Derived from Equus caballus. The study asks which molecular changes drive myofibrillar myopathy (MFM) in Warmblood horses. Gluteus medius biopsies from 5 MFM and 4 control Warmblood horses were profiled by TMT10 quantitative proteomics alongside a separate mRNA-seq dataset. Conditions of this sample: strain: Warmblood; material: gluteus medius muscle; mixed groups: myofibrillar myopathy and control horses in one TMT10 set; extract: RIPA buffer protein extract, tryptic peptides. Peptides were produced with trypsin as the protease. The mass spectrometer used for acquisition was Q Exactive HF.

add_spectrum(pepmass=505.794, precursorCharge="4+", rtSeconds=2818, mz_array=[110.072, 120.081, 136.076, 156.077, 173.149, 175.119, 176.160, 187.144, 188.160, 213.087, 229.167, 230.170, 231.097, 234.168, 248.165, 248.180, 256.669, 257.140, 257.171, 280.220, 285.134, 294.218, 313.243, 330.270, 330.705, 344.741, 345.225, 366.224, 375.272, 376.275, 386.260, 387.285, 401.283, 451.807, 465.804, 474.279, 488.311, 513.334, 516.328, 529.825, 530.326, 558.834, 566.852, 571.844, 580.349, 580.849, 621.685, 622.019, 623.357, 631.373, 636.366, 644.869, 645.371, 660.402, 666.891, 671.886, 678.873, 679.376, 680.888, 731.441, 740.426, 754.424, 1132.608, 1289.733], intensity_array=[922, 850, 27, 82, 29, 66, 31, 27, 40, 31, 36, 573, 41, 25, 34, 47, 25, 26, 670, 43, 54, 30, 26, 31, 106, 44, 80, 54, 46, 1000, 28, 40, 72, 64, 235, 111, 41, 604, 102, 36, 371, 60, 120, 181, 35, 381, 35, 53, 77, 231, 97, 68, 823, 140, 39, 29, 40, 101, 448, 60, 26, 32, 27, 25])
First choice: [TMT6plex]-K[TMT6plex]TLEETEAFHK[TMT6plex] 0.99
Molecular formula: C83[13C]12H153N18[15N]3O26 | Calculated monoisotopic mass: 2019.1609 Da | Share of listed intensity explained: 80% | Bond coverage: 10 of 10 | From protein: Myomesin-1 (MYOM1, A0A9L0SLX0) | Protein positions: 265-275 | Taxon: Equus caballus | Residues the ladder does not order: none
Fragment assignments: imm(H) 110.072 | imm(F) 120.081 | internal-ET-H2O 213.087 | whole tag 230.170 | internal-ET 231.097 | internal-FH-CO 257.140 | y2++ 257.171 | internal-FH 285.134 | b1++ 294.218 | y3++ 330.705 | b2++ 344.741 | y4++ 366.224 | y1+ 376.275 | b3++ 401.283 | b4++ 465.804 | y2+ 513.334 | b5++ 530.326 | b6-H2O++ 571.844 | b6++ 580.849 | b7-H2O++ 636.366 | b7++ 645.371 | y3+ 660.402 | b8-H2O++ 671.886 | b8++ 680.888 | y4+ 731.441 | b9++ 754.424 | b7+ 1289.733